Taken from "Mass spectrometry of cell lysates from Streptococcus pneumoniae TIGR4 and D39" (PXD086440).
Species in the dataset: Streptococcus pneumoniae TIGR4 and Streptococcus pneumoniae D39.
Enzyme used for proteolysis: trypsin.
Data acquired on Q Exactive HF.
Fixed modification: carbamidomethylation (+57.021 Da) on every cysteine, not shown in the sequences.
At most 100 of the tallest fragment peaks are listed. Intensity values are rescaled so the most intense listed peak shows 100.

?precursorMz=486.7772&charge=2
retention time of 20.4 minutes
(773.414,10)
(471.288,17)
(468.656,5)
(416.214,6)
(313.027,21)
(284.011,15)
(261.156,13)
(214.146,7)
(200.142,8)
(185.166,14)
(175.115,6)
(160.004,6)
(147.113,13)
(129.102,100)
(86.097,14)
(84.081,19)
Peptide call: AKGSASPINK (90%)
Theoretical neutral mass: 971.5400 Da
Explained intensity: 71%
Backbone bonds with an ion: 4 of 9
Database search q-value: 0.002
Species: Streptococcus pneumoniae
Order not shown by the fragments: A1-K2, G3-S6, P7-I8
Peaks accounted for:
129.10  y1-H2O
84.08  imm K-NH3
471.29  y4
86.10  imm L/I
147.11  y1
261.16  y2
773.41  y8
200.14  b2